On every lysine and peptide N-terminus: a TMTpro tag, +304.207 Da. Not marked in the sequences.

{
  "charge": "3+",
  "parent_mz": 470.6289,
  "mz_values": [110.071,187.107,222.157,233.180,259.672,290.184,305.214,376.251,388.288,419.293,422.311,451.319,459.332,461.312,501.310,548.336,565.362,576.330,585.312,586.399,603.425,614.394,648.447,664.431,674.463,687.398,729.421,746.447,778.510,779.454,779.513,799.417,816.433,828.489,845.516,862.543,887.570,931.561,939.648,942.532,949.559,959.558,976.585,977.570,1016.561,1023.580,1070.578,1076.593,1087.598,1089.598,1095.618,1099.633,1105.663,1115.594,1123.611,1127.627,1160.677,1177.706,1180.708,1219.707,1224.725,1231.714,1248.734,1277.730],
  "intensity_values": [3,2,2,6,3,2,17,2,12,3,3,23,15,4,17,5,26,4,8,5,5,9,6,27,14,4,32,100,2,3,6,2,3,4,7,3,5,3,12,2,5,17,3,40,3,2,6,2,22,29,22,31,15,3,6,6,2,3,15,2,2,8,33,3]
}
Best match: RGLDVNK - 99%
Precursor error: +0.1 ppm
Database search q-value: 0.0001
From protein: Coronin-1C (Coro1c, Q9WUM4)
Position in protein: 323-329
Species: Mus musculus
Precursor neutral mass: 1408.865 Da
Ions assigned: 259.672 b2 2+ | 305.214 whole tag | 451.319 y1 | 461.312 b1 | 501.310 b2-NH3 | 548.336 y2-NH3 | 565.362 y2 | 603.425 a3 | 614.394 b3-NH3 | 664.431 y3 | 729.421 b4-NH3 | 746.447 b4 | 779.454 y4 | 828.489 b5-NH3 | 845.516 b5 | 931.561 y6-H2O | 942.532 b6-NH3 | 949.559 y6 | 959.558 b6

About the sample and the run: Source species: Mus musculus. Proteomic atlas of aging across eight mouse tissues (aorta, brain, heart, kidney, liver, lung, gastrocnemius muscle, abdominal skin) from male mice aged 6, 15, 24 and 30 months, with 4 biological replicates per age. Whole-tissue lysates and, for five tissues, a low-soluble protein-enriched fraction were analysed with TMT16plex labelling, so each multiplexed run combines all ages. Recorded for this sample: strain: C57BL/6J; genotype: wild type; mixed in run: ages 6, 15, 24 and 30 months. Cleavage enzyme: trypsin. Source instrument: Orbitrap Fusion Lumos.